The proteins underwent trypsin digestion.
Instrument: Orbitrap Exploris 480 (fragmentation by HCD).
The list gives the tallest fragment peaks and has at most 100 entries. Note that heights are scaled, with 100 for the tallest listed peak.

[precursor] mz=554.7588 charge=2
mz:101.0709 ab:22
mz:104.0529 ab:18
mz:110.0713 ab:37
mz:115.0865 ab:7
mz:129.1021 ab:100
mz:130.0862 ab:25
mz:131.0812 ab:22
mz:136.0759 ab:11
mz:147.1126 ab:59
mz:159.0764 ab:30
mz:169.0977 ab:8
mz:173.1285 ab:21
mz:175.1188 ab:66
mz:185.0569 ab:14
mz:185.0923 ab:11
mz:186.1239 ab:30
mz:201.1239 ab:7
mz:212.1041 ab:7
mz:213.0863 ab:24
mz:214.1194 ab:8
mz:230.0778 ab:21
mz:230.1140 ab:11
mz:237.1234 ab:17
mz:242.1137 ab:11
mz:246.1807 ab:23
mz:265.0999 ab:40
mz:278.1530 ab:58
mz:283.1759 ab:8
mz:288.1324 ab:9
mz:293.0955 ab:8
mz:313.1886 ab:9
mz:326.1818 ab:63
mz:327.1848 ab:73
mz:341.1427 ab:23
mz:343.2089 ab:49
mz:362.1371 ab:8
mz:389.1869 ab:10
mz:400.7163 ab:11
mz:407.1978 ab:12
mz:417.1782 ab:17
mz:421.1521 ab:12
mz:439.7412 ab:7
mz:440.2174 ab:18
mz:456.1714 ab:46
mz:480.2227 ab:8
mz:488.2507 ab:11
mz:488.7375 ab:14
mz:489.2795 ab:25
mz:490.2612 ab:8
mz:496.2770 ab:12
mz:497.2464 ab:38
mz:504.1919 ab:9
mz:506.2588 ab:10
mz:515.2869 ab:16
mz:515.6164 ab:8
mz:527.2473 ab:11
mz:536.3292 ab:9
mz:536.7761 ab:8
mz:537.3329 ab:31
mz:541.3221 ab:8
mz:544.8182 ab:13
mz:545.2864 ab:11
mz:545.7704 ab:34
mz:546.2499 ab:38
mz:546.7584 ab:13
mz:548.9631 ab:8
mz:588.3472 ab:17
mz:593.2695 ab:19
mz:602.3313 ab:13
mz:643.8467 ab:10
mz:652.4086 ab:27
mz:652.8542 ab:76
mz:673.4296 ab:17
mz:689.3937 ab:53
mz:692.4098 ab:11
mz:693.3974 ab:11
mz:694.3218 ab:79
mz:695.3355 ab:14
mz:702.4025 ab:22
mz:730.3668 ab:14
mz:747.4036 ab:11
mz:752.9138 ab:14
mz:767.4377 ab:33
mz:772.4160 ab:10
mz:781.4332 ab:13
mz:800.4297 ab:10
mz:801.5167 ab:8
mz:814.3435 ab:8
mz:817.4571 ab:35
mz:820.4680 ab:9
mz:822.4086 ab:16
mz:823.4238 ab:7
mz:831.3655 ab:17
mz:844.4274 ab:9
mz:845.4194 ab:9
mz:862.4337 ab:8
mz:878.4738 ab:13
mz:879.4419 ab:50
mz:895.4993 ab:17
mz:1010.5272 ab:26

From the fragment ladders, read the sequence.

The neutral mass calculated from the precursor m/z 554.7588 and charge 2+ is 1107.503 Da.

From a start of water plus a proton (19.018), the y ions read from the C-terminal end:
y1 147.1126: +128.0948 = K
y2 278.1530: +131.0404 = M
y3 407.1978: +129.0448 = E
y4 593.2695: +186.0717 = W
y5 694.3218: +101.0523 = T
y6 822.4086: +128.0868 = K
y7 879.4419: +57.0333 = G
Beyond the last y ion, up to the whole peptide (MH+): 229.07 = possibly D + N (order not shown)

Stepping through the b ions from the N-terminus, beginning from a proton (1.007):
b2 230.0778: +229.0705 = possibly D + N (order not shown)
b? 831.3655: +601.2877 = residues not identified by this step
Beyond the last b ion, up to the whole peptide (MH+, less water): 259.13 = possibly K + M (order not shown)

Partial sequence: [gap 229.0705]GKTWEMK.

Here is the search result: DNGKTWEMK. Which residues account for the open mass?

229.0705: DN, 229.070 by calculation
Its calculated mass is 1107.502 Da, and the precursor gives 1107.503.

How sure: secure
Peak identities: 104.0529 (immonium M), 129.1021 (y1-H2O), 130.0862 (y1-NH3), 147.1126 (y1), 230.0778 (b2), 278.1530 (y2), 288.1324 (y4-H2O++), 389.1869 (y3-H2O), 407.1978 (y3), 417.1782 (int(TWE)), 440.2174 (y7++), 488.7375 (y8-NH3++), 497.2464 (y8++), 546.2499 (precursor-NH3++), 593.2695 (y4), 694.3218 (y5), 814.3435 (b7-NH3), 822.4086 (y6), 831.3655 (b7), 879.4419 (y7)